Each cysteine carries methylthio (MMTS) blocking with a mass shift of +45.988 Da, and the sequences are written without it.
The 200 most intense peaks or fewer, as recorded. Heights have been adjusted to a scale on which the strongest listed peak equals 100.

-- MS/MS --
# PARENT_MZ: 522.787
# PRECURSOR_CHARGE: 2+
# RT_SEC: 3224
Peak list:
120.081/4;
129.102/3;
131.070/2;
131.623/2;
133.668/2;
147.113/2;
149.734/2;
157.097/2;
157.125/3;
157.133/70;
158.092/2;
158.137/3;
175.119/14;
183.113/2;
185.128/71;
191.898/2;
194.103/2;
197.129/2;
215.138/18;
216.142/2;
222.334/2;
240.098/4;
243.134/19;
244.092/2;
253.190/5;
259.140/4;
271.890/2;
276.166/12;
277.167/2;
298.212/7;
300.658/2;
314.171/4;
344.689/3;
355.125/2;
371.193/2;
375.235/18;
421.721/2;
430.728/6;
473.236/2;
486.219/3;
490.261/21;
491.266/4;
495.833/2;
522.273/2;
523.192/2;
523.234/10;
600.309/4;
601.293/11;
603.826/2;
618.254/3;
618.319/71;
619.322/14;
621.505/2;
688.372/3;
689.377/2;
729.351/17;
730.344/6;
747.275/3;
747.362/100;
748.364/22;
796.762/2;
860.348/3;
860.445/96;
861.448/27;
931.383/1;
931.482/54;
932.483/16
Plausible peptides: {"LALEQDVTR": 0.99}
Modifications: none
Molecular formula: C44H77N13O16
Matched intensity: 89%
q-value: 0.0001
Taxon: Marchantia polymorpha
Observed mass: 1043.559 Da
Stretches of unproven order: none
Marked peaks:
mz,ion
747.362,y6
860.445,y7
618.319,y5
185.128,b2
157.133,a2
931.482,y8
861.448,y7 isotope
748.364,y6 isotope
490.261,y4
243.134,int(LE)
215.138,int(LE-CO)
375.235,y3
729.351,y6-H2O
932.483,y8 isotope
619.322,y5 isotope
175.119,y1
276.166,y2
601.293,y5-NH3
298.212,b3
430.728,y7^2
259.140,y2-NH3
600.309,y5-H2O
491.266,y4 isotope
314.171,int(ALE)
486.219,int(LEQD)
158.137,a2 isotope
216.142,int(LE-CO) isotope
158.092,y1-NH3
421.721,y7-H2O^2
244.092,int(QD)
300.658,y5-H2O^2
473.236,y4-NH3
371.193,int(LEQ)
277.167,y2 isotope

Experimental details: The sample material stems from Marchantia polymorpha. The digest was prepared with trypsin. Instrument: Orbitrap Exploris 480; fragmentation: HCD.